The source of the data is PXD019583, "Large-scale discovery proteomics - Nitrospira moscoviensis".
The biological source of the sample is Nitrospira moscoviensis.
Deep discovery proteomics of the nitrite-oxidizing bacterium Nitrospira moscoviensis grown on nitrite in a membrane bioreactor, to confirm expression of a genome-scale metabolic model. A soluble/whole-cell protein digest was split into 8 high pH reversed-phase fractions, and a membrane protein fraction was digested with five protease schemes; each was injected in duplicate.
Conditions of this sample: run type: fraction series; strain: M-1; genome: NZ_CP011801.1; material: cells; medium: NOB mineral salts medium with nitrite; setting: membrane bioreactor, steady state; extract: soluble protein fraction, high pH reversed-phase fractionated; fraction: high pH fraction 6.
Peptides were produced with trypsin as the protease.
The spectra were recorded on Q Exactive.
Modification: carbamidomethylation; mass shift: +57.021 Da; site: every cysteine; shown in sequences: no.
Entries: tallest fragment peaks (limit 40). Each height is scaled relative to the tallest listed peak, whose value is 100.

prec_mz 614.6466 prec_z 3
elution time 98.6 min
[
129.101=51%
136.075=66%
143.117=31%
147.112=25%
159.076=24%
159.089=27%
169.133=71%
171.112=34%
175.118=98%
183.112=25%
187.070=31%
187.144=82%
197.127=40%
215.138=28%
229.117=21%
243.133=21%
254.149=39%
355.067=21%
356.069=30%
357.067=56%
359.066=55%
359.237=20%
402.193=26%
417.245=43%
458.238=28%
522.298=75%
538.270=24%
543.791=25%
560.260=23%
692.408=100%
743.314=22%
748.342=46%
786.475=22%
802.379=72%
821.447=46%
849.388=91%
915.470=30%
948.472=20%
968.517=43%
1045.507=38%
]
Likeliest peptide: TLSGEGESLFEGIYALR
ID confidence: good
Alternative assignments: nothing close
Molecular formula: C82H128N20O28; Calculated mass: 1840.9207 Da; Precursor mass error: -1.5 ppm; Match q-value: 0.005; Protein match: Uncharacterized protein (NITMOv2_2923, A0A0K2GEN4); Organism: Nitrospira moscoviensis; Neutral mass: 1840.918 Da; Residues whose order the peaks leave open: T1-L2, S3-L9, G12-I13, A15-L16
Fragment ions:
immonium Y: 136.075
y1: 175.118
a2: 187.144
b2-H2O: 197.127
b2: 215.138
y3: 359.237
y4: 522.298
y6: 692.408
b8-H2O: 743.314
y7: 821.447
y8: 968.517
Probable co-eluting peptide: DVHHALEILGLTLPVTSEDLER, 4+, precursor 615.08. Ions: y3 417.245, y6 748.342, b7 802.379, y7 849.388, y9 1045.507